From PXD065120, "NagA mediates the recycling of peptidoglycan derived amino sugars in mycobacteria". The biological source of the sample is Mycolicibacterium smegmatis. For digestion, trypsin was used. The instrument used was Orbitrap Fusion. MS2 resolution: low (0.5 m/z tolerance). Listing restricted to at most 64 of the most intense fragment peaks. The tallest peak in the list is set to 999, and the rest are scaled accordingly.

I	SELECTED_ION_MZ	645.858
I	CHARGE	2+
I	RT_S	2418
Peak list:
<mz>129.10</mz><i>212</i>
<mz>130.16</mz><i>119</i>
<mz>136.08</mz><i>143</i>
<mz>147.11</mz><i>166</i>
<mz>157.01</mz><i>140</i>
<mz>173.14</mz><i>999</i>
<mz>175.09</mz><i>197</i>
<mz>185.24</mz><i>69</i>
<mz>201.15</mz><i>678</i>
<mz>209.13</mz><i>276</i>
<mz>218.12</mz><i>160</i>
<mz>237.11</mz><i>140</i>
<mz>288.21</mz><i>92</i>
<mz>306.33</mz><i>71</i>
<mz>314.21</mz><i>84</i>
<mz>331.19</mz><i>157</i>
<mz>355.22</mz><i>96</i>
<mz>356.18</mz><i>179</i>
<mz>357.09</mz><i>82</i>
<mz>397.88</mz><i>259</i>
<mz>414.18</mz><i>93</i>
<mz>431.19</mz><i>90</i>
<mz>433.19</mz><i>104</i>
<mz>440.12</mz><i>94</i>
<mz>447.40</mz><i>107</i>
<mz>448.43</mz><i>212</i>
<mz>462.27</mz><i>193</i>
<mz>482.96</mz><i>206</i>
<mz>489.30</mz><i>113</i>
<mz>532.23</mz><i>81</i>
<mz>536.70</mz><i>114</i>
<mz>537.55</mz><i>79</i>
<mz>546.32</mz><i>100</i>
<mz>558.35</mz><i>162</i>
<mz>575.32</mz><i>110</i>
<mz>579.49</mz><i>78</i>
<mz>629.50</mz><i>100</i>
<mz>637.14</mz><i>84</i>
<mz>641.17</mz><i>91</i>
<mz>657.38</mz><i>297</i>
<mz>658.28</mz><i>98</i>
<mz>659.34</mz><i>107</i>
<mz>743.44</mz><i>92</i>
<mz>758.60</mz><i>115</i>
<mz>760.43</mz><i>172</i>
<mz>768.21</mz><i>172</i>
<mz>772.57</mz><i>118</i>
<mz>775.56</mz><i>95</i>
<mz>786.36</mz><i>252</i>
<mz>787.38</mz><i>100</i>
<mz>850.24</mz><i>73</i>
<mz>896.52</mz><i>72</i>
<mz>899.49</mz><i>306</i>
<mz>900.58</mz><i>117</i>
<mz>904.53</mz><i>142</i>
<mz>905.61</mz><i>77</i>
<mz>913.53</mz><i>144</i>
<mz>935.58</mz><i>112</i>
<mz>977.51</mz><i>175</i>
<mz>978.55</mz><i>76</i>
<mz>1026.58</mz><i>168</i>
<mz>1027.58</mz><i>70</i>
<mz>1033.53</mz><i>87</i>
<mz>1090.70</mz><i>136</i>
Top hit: TVLSNM[Oxidation]AQVLAK
Assignment confidence: confident
PTMs: oxidation on M6 | Calculated mass: 1289.7013 Da | Intensity explained: 33% | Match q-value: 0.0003 | From protein: Phosphoenolpyruvate carboxylase (ppc, A0QWX4) | Organism: Mycolicibacterium smegmatis | Neutral mass: 1289.701 Da | Order not fixed by the main ion series: T1-V2, S4-M6, Q8-V9
Peaks accounted for: 147.11 [y1]; 218.12 [y2]; 331.19 [y3]; 558.35 [y5]; 629.50 [y6]; 977.51 [y9]; 489.30 [y9²⁺]; 1090.70 [y10]; 201.15 [b2]; 314.21 [b3]; 129.10 [y1-H2O]; 173.14 [a2]; 637.14 [prec-H2O²⁺]; 978.55 [y9 13C]